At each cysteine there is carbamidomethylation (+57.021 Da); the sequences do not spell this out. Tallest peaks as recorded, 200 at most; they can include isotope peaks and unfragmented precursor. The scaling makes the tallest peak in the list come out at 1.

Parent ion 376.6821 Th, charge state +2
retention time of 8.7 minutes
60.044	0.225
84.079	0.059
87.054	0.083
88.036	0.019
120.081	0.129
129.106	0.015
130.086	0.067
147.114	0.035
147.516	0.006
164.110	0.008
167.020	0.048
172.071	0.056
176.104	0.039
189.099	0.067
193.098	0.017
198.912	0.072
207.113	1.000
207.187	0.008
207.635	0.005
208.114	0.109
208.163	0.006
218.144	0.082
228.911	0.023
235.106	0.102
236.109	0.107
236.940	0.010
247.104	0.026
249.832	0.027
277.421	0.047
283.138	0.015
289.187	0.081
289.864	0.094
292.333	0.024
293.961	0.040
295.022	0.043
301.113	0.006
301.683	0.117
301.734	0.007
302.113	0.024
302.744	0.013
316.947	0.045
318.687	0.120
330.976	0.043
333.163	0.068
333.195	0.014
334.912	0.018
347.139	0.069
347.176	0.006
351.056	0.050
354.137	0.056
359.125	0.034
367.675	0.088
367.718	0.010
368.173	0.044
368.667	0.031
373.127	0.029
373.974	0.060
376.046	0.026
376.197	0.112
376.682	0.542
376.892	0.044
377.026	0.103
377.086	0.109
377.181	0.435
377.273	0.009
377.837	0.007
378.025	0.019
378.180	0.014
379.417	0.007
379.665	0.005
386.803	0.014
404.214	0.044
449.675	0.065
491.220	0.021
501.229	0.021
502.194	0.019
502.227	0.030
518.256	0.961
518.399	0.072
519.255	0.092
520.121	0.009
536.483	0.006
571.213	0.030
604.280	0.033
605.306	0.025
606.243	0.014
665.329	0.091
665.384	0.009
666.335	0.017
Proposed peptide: SFNDAAK
Confidence: 95%
Precursor error: -0.6 ppm | Share of listed intensity explained: 57% | Bonds covered: 5 of 6 | Source protein: ABC transporter (HFX_1477, I3R4M5) | Position in protein: 71-77 | Species: Haloferax mediterranei | Observed mass: 751.350 Da | Residues the ladder does not order: none
Explained peaks: 60.044 (a1+); 87.054 (N immonium); 120.081 (F immonium); 130.086 (y1-NH3+); 147.114 (y1+); 207.113 (a2+); 208.114 (a2+ isotope); 235.106 (b2+); 289.187 (y3+); 301.113 (int(NDA)); 333.163 (y6++); 367.675 (prec-H2O++); 368.173 (prec-H2O++ isotope); 376.682 (prec++); 404.214 (y4+); 501.229 (y5-NH3+); 518.256 (y5+); 519.255 (y5+ isotope); 606.243 (b6+); 665.329 (y6+); 666.335 (y6+ isotope)

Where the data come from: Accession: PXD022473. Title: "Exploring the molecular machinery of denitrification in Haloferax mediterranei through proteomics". This sample is of Haloferax mediterranei ATCC 33500 origin. Sample conditions: strain: R-4 (ATCC 33500); material: membrane fraction (detergent micelles); genotype: wild type; treatment: anaerobic with 50 mM nitrate (denitrifying); time: 6 days anaerobic incubation; medium: 20% salt water with 0.5% yeast extract; extract: Triton X-100 solubilised membrane proteins; method: reversed-phase peptide LC, positive ESI QTOF, Auto MS/MS. The enzyme used for digestion was trypsin. Ions fragmented via CID.